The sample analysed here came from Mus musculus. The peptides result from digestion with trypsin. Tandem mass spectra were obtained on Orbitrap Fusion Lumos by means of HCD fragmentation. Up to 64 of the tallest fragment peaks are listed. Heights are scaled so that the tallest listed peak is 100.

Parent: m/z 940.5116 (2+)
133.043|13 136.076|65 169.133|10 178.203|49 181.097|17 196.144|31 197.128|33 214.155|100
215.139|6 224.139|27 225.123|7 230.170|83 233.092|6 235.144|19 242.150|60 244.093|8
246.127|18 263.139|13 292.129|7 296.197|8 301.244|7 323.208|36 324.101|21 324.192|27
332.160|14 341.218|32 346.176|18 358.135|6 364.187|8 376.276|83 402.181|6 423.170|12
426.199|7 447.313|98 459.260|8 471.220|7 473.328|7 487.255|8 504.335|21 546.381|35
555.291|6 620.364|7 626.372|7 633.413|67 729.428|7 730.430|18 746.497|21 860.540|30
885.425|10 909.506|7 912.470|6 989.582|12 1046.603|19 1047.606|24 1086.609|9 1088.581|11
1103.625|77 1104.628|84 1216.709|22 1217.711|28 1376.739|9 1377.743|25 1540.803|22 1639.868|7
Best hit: QIVYC(cam)IGGENLSVAK(tmt), probability 0.99
Modifications: carbamidomethylation on C5 and a TMT 6/10/11-plex tag on K15; Molecular formula: C80[13C]4H139N20[15N]O25S; Theoretical neutral mass: 1879.0076 Da; Backbone bonds with an ion: 13 of 14; From protein: 26S proteasome non-ATPase regulatory subunit 5 (Psmd5, Q8BJY1); Taxon: Mus musculus; Neutral mass: 1879.009 Da
Peak labels:
ion	m/z
imm(C(cam))	133.043
imm(Y)	136.076
a2	214.155
b2-H2O	224.139
b2-NH3	225.123
intact tag	230.170
internal VY-CO	235.144
b2	242.150
internal EN	244.093
internal VY	263.139
b3-H2O	323.208
internal YC(cam)	324.101
b3-NH3	324.192
b3	341.218
internal GGEN	358.135
y1	376.276
internal VYC(cam)	423.170
y2	447.313
b4-NH3	487.255
y3	546.381
y4	633.413
y5	746.497
y6	860.540
y7	989.582
y8	1046.603
y8 isotope	1047.606
y9	1103.625
y9 isotope	1104.628
y10	1216.709
y10 isotope	1217.711
y11	1376.739